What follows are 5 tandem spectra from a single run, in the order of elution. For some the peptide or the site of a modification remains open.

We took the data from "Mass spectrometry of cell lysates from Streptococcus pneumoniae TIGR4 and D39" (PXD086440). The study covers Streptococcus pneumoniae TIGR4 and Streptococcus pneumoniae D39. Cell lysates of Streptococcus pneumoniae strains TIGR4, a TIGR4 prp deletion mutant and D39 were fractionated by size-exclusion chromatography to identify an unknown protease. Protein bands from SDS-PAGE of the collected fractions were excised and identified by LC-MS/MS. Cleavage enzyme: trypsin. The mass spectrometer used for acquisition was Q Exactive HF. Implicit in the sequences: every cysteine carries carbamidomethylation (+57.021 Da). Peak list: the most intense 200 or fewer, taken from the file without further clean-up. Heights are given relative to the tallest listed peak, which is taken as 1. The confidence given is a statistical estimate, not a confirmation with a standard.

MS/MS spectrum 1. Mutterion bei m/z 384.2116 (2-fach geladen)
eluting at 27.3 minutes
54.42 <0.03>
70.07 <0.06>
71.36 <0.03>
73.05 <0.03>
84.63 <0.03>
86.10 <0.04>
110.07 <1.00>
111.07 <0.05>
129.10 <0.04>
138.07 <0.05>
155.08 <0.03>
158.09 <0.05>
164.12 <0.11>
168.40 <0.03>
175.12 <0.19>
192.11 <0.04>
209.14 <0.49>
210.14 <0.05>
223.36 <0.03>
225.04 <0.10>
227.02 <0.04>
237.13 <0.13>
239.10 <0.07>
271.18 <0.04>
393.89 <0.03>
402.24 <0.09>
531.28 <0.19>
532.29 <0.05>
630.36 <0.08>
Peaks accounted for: none made
Likeliest peptide: unassigned

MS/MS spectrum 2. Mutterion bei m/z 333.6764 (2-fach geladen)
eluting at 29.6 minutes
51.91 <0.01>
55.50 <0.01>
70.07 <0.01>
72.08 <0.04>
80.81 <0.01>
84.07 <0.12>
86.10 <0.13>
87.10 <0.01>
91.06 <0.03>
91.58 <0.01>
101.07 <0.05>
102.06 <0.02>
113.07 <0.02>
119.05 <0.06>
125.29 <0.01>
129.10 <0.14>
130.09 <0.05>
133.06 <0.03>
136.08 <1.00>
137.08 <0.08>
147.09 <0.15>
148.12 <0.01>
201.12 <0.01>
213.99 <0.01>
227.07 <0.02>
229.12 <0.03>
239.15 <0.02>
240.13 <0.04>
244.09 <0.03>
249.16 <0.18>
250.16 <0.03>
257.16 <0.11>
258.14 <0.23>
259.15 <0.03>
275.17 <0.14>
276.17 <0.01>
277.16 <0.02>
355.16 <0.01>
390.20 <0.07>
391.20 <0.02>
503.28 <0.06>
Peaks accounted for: none made
Likeliest peptide: none found

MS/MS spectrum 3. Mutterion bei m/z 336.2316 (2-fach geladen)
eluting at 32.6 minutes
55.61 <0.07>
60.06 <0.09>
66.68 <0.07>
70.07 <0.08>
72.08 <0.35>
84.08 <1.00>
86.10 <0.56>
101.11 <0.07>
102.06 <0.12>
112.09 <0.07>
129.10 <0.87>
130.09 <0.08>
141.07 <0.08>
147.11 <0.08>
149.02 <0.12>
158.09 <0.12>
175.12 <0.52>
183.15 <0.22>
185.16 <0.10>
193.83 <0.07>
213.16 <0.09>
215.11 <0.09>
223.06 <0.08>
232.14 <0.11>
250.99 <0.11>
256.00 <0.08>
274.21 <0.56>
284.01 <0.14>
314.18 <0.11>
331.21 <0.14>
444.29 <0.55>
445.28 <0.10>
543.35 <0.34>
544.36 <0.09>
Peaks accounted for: none made
Likeliest peptide: unidentified

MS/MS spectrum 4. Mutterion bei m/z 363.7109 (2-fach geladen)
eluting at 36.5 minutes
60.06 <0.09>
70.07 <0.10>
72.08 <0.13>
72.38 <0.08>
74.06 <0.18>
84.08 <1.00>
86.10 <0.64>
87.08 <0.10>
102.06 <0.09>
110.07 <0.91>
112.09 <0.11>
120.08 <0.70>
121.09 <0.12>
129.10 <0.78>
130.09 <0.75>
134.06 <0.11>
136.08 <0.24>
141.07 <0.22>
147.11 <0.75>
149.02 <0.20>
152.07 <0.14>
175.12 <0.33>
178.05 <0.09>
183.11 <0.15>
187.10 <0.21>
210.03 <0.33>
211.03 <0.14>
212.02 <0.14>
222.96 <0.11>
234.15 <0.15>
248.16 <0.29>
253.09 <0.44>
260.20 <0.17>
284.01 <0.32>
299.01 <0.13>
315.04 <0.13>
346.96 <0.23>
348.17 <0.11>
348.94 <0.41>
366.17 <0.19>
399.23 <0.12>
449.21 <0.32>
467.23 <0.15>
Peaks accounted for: none made
Likeliest peptide: none found

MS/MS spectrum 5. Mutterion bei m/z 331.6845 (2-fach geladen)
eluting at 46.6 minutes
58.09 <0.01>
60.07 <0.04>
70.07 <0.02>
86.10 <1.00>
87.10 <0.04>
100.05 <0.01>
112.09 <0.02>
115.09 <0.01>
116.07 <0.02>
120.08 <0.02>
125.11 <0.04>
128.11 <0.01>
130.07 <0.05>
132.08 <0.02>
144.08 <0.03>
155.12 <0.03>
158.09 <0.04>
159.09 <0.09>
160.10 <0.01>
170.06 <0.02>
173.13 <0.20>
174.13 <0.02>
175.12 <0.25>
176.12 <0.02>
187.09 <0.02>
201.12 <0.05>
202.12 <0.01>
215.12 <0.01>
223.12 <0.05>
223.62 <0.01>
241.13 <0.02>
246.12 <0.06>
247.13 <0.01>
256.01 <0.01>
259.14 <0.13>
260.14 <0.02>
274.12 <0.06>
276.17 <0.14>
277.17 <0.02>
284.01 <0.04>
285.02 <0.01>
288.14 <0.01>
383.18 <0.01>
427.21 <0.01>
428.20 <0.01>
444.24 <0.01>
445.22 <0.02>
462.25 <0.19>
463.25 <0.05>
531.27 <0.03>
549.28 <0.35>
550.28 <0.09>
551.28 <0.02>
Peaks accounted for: none made
Likeliest peptide: not identified